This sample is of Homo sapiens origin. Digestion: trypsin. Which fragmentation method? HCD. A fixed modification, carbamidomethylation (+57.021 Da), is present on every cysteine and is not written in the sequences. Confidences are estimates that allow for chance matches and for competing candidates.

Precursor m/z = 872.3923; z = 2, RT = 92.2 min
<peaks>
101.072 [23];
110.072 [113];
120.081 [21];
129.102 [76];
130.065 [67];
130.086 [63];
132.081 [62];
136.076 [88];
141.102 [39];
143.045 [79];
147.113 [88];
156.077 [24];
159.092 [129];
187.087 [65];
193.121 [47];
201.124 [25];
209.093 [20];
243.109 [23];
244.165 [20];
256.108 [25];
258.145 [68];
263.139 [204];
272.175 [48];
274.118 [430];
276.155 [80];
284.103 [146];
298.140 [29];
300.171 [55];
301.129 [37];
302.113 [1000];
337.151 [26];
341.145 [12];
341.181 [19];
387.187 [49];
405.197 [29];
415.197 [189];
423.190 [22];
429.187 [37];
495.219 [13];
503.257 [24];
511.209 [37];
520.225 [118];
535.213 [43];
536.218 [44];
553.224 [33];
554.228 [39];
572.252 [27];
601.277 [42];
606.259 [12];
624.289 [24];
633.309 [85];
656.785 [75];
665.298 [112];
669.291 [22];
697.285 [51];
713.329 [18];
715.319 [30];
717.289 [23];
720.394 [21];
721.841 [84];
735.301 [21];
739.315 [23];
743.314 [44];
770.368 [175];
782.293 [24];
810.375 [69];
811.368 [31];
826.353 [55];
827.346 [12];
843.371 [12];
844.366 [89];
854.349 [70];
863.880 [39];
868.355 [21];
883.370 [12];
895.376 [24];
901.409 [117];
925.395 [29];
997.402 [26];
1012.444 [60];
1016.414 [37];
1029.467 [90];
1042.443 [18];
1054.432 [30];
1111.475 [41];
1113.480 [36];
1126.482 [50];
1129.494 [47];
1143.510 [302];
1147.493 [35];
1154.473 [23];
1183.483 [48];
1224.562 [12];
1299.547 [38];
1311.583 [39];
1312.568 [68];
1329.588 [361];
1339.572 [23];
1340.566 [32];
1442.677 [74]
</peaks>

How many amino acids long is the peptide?
Its length is 13 residues.

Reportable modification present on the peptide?
No, there is none to report.

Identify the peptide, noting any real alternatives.
DWIWNQMHIDEEK (confidence 99%)

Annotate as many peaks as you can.
- y(1), 147.113
- y(2), 276.155
- y(3), 405.197
- y(4), 520.225
- y(5), 633.309
- y(6), 770.368
- y(7), 901.409
- y(8), 1029.467
- y(9), 1143.510
- y(10), 1329.588
- y(10)++, 665.298
- y(11), 1442.677
- y(11)++, 721.841
- b(2), 302.113
- b(3), 415.197
- b(4), 601.277
- b(5), 715.319
- b(6), 843.371
- b(8), 1111.475
- b(9), 1224.562
- y(1)-H2O, 129.102
- y(1)-NH3, 130.086
- y(2)-H2O, 258.145
- y(3)-H2O, 387.187
- y(8)-NH3, 1012.444
- y(9)-NH3, 1126.482
- y(10)-H2O, 1311.583
- y(10)-NH3, 1312.568
- y(10)-NH3++, 656.785
- y(11)-NH3++, 713.329
- b(2)-H2O, 284.103
- b(6)-NH3, 826.353
- a(2), 274.118
- prec-NH3++, 863.880
- internal NQ, 243.109
- internal WI-CO, 272.175
- internal WI, 300.171
- internal WN, 301.129
- internal WNQ, 429.187
- internal HIDE, 495.219
- internal NQMH, 511.209
- Imm-Q, 101.072
- Imm-H, 110.072
- Imm-W, 159.092

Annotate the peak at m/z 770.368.
Peak at m/z 770.368, assigned y(6): the last 6 residues (HIDEEK), charge 1+.